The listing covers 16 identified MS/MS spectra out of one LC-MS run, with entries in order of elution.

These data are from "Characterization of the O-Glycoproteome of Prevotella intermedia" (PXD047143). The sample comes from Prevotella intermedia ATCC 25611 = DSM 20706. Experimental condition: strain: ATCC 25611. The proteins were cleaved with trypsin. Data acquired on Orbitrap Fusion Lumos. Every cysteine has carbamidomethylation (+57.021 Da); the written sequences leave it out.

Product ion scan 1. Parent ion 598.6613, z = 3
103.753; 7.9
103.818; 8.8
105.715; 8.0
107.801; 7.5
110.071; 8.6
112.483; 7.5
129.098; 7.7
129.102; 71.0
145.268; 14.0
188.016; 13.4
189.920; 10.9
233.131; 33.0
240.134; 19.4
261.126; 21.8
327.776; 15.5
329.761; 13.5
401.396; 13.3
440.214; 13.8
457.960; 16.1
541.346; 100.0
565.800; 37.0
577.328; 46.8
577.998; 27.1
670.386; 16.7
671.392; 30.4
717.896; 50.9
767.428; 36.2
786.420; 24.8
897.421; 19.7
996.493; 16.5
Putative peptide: M[Oxidation]LVGHAAGSGVEKPVAVR - probable, 90%
Chemical formula: C77H132N24O23S
Precursor neutral mass: 1792.962 Da
Peak identities: 541.346: y5, 717.896: y15++, 577.328: prec-CH4SO+++, 767.428: y16++, 233.131: a2, 261.126: b2, 897.421: b10, 996.493: b11, 440.214: b10-H2O++, 110.071: imm(H)

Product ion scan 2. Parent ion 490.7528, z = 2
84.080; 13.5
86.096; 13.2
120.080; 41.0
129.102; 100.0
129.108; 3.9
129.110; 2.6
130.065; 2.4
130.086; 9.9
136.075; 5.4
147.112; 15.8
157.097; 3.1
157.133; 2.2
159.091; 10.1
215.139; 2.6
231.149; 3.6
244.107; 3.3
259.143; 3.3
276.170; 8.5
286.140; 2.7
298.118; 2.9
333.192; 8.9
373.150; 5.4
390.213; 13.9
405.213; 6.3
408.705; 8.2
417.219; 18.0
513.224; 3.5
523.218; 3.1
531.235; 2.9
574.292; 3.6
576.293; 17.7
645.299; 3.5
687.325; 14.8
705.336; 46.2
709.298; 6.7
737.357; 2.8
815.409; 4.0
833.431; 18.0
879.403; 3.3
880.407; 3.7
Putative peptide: FKEWGWK - secure, 99%
Chemical formula: C50H65N11O10
Precursor neutral mass: 979.491 Da
Peak identities: 129.102: y1-H2O, 705.336: y5, 120.080: imm(F), 417.219: y6++, 833.431: y6, 576.293: y4, 147.112: y1, 687.325: y5-H2O, 390.213: y3, 84.080: imm(K-NH3), 159.091: imm(W), 130.086: y1-NH3, 333.192: y2, 276.170: b2, 408.705: y6-NH3++, 405.213: b3, 373.150: int EWG, 244.107: int WG, 259.143: b2-NH3

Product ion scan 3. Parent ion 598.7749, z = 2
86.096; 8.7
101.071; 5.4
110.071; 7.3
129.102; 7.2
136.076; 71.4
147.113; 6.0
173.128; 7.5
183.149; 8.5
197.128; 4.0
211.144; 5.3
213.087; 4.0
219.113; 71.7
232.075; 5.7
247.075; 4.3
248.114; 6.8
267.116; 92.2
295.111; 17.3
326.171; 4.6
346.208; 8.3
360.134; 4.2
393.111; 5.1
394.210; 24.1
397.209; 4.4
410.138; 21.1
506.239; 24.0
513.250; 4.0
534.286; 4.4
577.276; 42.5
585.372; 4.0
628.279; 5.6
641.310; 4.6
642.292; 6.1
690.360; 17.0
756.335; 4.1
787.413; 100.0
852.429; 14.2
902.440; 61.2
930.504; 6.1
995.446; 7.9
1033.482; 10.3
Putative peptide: YMDPIACAQK - secure, 99%
Chemical formula: C51H81N13O16S2
Precursor neutral mass: 1195.535 Da
Peak identities: 787.413: y7, 267.116: a2, 136.076: imm(Y), 902.440: y8, 577.276: y5, 394.210: y7++, 506.239: y4, 410.138: b3, 295.111: b2, 690.360: y6, 1033.482: y9, 86.096: imm(L/I), 183.149: int PI-CO, 346.208: y3, 129.102: y1-H2O, 147.113: y1, 232.075: int AC, 101.071: imm(Q), 211.144: int PI, 641.310: int PIACAQ, 326.171: int DPI, 397.209: int DPIA, 247.075: int MD, 360.134: int CAQ, 513.250: int PIACA, 213.087: int DP

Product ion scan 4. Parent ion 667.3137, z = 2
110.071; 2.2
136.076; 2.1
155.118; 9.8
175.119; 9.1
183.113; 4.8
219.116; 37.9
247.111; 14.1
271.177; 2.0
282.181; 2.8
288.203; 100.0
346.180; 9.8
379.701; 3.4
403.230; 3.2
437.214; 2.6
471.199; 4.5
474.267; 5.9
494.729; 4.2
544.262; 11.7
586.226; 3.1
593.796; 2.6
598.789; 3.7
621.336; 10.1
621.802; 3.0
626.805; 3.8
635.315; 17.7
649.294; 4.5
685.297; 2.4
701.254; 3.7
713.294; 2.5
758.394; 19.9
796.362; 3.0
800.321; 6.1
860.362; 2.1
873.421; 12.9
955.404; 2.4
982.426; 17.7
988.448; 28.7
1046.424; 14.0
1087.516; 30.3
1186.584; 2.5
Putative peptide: M[Oxidation]VVDDHFADIR - secure, 99%
Chemical formula: C57H88N16O19S
Precursor neutral mass: 1332.613 Da
Peak identities: 288.203: y2, 219.116: a2, 1087.516: y9, 988.448: y8, 758.394: y6, 982.426: b9-CH4SO, 635.315: prec-CH4SO++, 247.111: b2, 1046.424: b9, 873.421: y7, 544.262: y9++, 621.336: y5, 346.180: b3, 175.119: y1, 474.267: y4, 183.113: b2-CH4SO, 649.294: b6-CH4SO, 471.199: int DHFA, 494.729: y8++, 379.701: y6++, 403.230: y3, 796.362: b7-CH4SO, 282.181: b3-CH4SO, 437.214: y7++, 593.796: y10++, 713.294: b6, 1186.584: y10, 685.297: a6, 110.071: imm(H), 860.362: b7, 271.177: y2-NH3

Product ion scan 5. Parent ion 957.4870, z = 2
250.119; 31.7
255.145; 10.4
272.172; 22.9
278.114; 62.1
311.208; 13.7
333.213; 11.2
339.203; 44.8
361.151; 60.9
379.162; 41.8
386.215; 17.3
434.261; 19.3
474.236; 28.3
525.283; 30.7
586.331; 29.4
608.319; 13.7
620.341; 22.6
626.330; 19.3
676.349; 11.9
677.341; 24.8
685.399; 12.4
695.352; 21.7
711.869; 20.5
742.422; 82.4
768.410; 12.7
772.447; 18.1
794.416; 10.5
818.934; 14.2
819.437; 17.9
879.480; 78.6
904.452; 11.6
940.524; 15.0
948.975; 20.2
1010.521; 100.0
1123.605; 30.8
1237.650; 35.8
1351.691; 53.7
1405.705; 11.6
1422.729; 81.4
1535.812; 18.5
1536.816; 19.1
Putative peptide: NYTIANNIMHGVTVNPR - secure, 99%
Chemical formula: C82H132N26O25S
Precursor neutral mass: 1912.959 Da
Peak identities: 1010.521: y9, 742.422: y7, 1422.729: y13, 879.480: y8, 278.114: b2, 361.151: b3-H2O, 1351.691: y12, 379.162: b3, 1237.650: y11, 250.119: a2, 1123.605: y10, 586.331: y5, 474.236: b4-H2O, 272.172: y2, 711.869: y13++, 948.975: prec-NH3++, 1536.816: y14 isotope, 1535.812: y14, 819.437: y15++ isotope, 386.215: y3, 818.934: y15++, 768.410: y14++, 685.399: y6, 676.349: y12++, 1405.705: y13-NH3, 904.452: b8, 255.145: y2-NH3

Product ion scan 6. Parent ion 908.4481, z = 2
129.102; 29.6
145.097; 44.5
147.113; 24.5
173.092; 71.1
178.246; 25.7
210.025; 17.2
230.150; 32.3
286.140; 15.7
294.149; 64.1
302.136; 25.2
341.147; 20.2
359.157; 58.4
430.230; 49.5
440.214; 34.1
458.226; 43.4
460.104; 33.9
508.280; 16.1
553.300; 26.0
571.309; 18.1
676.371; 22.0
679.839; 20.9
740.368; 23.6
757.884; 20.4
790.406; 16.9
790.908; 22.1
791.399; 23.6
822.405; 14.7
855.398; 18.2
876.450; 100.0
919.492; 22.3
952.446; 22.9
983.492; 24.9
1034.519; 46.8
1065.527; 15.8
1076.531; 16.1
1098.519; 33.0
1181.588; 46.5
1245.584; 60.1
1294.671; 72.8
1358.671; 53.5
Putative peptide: TAEGVLFDKDMTTLM[Oxidation]K - secure, 99%
Chemical formula: C78H130N18O27S2
Precursor neutral mass: 1814.882 Da
Peak identities: 876.450: prec-CH4SO++, 1294.671: y11-CH4SO, 173.092: b2, 294.149: y2, 1245.584: y10, 359.157: b4, 1358.671: y11, 430.230: a5, 1034.519: y9-CH4SO, 1181.588: y10-CH4SO, 145.097: a2, 458.226: b5, 440.214: b5-H2O, 1098.519: y9, 230.150: y2-CH4SO, 129.102: y1-H2O, 553.300: b6-H2O, 302.136: b3, 983.492: y8, 147.113: y1, 740.368: y6, 791.399: y7-CH4SO, 919.492: y8-CH4SO, 790.908: y14-CH4SO++ isotope, 676.371: y6-CH4SO, 679.839: y11++, 757.884: y13++, 341.147: b4-H2O, 855.398: y7, 571.309: b6, 790.406: y14-CH4SO++, 1076.531: b10, 508.280: y4, 286.140: int EGV, 822.405: y14++

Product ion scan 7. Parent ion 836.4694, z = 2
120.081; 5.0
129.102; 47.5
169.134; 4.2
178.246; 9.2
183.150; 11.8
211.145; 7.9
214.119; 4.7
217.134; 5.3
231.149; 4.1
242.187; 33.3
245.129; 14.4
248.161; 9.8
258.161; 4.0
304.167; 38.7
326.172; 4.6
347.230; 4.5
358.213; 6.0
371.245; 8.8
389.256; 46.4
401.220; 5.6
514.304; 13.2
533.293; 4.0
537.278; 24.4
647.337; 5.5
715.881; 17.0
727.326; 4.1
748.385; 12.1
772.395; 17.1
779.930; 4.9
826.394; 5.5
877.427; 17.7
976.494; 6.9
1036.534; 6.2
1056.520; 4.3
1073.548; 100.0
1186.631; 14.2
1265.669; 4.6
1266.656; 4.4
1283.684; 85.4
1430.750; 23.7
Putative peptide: IKFPLPVETNGEVTK - secure, 99%
Chemical formula: C77H126N18O23
Precursor neutral mass: 1670.924 Da
Peak identities: 1073.548: y10, 1283.684: y12, 129.102: y1-H2O, 389.256: b3, 242.187: b2, 537.278: y10++, 1430.750: y13, 877.427: y8, 715.881: y13++, 245.129: int FP, 1186.631: y11, 748.385: y7, 183.150: int PL-CO, 248.161: y2, 371.245: b3-H2O, 211.145: int PL, 976.494: y9, 358.213: int FPL, 647.337: y6, 217.134: int FP-CO, 120.081: imm(F), 779.930: y14++, 326.172: int PVE, 1265.669: y12-H2O, 347.230: y3, 1266.656: y12-NH3, 1056.520: y10-NH3, 533.293: y5

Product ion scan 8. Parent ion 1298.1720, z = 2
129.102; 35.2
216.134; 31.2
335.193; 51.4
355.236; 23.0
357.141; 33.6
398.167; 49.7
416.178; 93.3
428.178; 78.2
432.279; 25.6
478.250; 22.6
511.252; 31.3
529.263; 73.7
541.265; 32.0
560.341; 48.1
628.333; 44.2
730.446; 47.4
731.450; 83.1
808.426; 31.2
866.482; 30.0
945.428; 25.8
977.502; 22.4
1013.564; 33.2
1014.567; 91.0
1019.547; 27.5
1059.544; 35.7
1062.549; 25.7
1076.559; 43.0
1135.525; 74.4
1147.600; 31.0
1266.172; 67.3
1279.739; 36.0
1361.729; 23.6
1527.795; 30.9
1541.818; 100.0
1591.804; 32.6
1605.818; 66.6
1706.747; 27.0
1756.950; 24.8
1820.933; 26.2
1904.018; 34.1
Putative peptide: GSEAAIVFSKPMTITGGGTLNVESTK - probable, 90%
Chemical formula: C112H187N29O39S
Precursor neutral mass: 2594.329 Da
Peak identities: 416.178: b5, 529.263: b6, 1605.818: y16, 335.193: y3, 398.167: b5-H2O, 628.333: b7, 129.102: y1-H2O, 511.252: b6-H2O, 1820.933: y18, 1062.549: y11, 355.236: int AAIV

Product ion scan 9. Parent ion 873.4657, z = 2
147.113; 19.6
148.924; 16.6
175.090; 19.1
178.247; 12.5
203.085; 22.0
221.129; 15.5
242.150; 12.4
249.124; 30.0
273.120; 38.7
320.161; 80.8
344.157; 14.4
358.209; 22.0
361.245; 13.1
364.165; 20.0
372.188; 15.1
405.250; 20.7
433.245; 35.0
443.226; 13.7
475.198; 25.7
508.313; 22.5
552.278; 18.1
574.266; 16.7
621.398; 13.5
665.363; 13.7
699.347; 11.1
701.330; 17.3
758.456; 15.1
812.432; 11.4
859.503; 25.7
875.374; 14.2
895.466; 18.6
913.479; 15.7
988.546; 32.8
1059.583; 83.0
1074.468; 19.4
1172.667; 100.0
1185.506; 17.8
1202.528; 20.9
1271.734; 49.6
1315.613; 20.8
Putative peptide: MASGQVLAETHLFTIK - secure, 99%
Chemical formula: C78H128N20O23S
Precursor neutral mass: 1744.917 Da
Peak identities: 1172.667: y10, 1059.583: y9, 1271.734: y11, 273.120: int SGQ, 988.546: y8, 249.124: int FT, 475.198: b5, 859.503: y7, 508.313: y4, 203.085: b2, 147.113: y1, 175.090: a2, 574.266: b6, 221.129: int FT-CO, 758.456: y6, 372.188: int SGQV, 344.157: int ASGQ, 621.398: y5, 361.245: y3

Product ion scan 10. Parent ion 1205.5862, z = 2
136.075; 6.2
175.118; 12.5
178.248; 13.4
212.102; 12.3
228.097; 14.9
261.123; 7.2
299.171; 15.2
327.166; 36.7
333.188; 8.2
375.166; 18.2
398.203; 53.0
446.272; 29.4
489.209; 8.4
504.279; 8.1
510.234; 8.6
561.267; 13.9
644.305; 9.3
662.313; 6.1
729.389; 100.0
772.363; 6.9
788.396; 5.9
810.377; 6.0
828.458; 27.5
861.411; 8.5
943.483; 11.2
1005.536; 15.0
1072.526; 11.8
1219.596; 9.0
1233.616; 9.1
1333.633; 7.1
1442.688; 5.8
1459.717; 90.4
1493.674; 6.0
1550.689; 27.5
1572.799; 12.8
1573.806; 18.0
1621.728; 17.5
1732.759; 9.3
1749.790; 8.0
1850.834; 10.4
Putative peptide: YPNYNSVIPENNPYQITIDR - probable, 90%
Chemical formula: C108H160N28O35
Protein match: Beta sliding clamp (dnaN, A0A2D3N9J5)
Precursor neutral mass: 2409.158 Da
Peak identities: 1459.717: y12, 375.166: b3, 1573.806: y13 isotope, 1005.536: y8, 1572.799: y13, 175.118: y1, 1233.616: y10, 489.209: int PNYN, 504.279: y4, 261.123: b2, 136.075: imm(Y), 1442.688: y12-NH3

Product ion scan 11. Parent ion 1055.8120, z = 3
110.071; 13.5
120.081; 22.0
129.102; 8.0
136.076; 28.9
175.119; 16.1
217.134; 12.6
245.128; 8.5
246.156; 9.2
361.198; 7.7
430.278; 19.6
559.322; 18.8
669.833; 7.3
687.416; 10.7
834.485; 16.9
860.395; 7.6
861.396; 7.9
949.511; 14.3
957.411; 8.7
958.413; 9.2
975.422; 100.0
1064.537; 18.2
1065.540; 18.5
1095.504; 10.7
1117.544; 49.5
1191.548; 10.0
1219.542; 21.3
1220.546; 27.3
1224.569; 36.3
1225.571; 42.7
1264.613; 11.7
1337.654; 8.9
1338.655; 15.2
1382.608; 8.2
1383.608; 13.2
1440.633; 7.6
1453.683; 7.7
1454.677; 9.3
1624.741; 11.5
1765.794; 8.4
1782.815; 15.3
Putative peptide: IDRNETMDPFYGTGDDICDDFKEALAR at M+1 - probable, 90%
Chemical formula: C134H202N36O49S2
Precursor neutral mass: 3164.414 Da (M+1 peak)
Peak identities: 975.422: b8, 1225.571: y10 isotope, 1224.569: y10, 136.076: imm(Y), 1220.546: b10 isotope, 120.081: imm(F), 1219.542: b10, 430.278: y4, 559.322: y5, 1065.540: y9 isotope, 1064.537: y9, 834.485: y7, 175.119: y1, 1782.815: y16, 1338.655: y11 isotope, 949.511: y8, 1383.608: b11 isotope, 217.134: int PF-CO, 1624.741: y14, 687.416: y6, 1095.504: y19++, 1191.548: a10, 958.413: b8-H2O isotope, 246.156: y2, 1337.654: y11, 957.411: b8-H2O, 245.128: int PF, 1382.608: b11, 861.396: b7 isotope, 860.395: b7

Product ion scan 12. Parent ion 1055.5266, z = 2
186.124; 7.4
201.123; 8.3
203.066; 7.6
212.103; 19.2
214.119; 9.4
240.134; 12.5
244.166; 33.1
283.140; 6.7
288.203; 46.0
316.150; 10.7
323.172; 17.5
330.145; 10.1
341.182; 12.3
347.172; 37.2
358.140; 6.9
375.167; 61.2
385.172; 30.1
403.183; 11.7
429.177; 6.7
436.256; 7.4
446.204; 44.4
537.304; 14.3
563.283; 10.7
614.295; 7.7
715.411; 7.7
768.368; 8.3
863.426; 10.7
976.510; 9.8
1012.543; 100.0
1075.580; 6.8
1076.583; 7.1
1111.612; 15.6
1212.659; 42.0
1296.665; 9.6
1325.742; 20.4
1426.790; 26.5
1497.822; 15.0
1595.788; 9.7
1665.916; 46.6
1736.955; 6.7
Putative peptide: SDLSIGGNAGYVLSNVGFDPK - probable, 90%
Chemical formula: C93H144N24O32
Precursor neutral mass: 2109.039 Da
Peak identities: 244.166: y2, 385.172: b4-H2O, 341.182: y3-H2O, 403.183: b4, 563.283: y5, 863.426: y8, 316.150: b3, 976.510: y9, 203.066: b2, 1076.583: y10 isotope, 1075.580: y10

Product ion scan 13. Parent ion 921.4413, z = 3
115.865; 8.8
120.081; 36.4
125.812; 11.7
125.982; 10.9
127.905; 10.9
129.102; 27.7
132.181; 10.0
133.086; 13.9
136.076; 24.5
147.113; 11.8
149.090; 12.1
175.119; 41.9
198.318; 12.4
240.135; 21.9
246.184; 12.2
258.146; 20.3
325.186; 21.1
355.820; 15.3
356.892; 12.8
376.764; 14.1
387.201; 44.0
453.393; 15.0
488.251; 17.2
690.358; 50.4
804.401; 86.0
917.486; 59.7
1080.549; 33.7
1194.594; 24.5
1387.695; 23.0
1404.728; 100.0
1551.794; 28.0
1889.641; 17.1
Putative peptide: GSLDAEFTM[Oxidation]DKFPLNYINGFVPDR - probable, 90%
Chemical formula: C125H184N30O39S
Precursor neutral mass: 2761.302 Da
Peak identities: 1404.728: y12, 804.401: y7, 917.486: y8, 690.358: y6, 387.201: y3, 175.119: y1, 120.081: imm(F), 1080.549: y9, 1551.794: y13, 1194.594: y10, 136.076: imm(Y), 1387.695: y12-NH3, 240.135: b3-H2O, 325.186: int PLN, 258.146: b3, 488.251: int DKFP

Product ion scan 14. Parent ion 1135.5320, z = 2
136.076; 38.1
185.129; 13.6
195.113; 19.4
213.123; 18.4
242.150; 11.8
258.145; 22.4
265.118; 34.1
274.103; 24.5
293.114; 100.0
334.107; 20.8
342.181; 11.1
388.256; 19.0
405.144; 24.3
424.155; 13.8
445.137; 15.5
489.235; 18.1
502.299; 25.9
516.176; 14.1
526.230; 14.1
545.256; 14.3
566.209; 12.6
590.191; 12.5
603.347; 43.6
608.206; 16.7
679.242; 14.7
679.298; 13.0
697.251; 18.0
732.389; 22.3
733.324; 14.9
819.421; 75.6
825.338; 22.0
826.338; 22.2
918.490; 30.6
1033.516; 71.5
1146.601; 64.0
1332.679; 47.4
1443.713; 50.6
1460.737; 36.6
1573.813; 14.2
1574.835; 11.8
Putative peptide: YEMSDAIQWLDVSETNLQK - secure, 99%
Chemical formula: C99H152N24O35S
Precursor neutral mass: 2269.049 Da
Peak identities: 293.114: b2, 819.421: y7, 1033.516: y9, 1146.601: y10, 1443.713: y12-NH3, 1332.679: y11, 603.347: y5, 136.076: imm(Y), 1460.737: y12, 265.118: a2, 918.490: y8, 502.299: y4, 274.103: int SDA, 405.144: int MSDA, 258.145: y2-NH3, 732.389: y6, 334.107: int MSD, 388.256: y3, 697.251: b6, 608.206: b5-H2O, 679.242: b6-H2O, 1573.813: y13, 424.155: b3, 185.129: int AI, 242.150: int IQ

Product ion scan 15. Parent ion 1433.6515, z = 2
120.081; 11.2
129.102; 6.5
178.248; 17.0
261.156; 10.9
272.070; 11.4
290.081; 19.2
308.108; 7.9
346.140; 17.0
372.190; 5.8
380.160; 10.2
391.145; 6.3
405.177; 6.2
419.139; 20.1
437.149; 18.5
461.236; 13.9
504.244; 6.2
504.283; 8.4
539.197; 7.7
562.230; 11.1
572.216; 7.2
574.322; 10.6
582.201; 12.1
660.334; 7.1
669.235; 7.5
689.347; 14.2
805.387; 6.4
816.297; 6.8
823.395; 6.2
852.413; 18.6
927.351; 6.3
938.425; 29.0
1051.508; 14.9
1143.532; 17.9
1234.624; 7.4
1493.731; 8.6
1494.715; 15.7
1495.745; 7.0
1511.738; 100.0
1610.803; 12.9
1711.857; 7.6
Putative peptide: ECFYSFSSFTVPGTIYQYDIAENK - probable, 90%
Chemical formula: C132H184N28O42S
Precursor neutral mass: 2865.288 Da
Peak identities: 1511.738: y13, 419.139: b3-H2O, 290.081: b2, 852.413: y7, 437.149: b3, 1143.532: y9, 1494.715: y13-NH3, 689.347: y6, 461.236: y4, 1610.803: y14, 582.201: b4-H2O, 272.070: b2-H2O, 120.081: imm(F), 261.156: y2, 574.322: y5, 1493.731: y13-H2O, 308.108: int CF, 1711.857: y15, 669.235: b5-H2O, 660.334: int PGTIYQ, 816.297: b6-H2O, 129.102: y1-H2O, 372.190: y3-H2O

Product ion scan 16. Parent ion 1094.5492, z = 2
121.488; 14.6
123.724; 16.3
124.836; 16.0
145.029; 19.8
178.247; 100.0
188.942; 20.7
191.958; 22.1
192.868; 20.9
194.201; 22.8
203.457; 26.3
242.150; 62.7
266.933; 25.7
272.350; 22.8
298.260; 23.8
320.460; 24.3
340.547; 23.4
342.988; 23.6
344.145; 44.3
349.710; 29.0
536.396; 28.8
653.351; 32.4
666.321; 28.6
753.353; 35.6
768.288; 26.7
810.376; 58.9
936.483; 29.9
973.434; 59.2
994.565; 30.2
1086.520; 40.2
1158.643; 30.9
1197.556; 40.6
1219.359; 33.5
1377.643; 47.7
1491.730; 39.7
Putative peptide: EDVLQILYQLYGSQNNYK - probable, 90%
Chemical formula: C99H150N24O32
Precursor neutral mass: 2187.084 Da
Peak identities: 973.434: y8, 810.376: y7, 1377.643: y11, 344.145: b3, 1197.556: y10-NH3, 1086.520: y9, 753.353: y6, 666.321: y5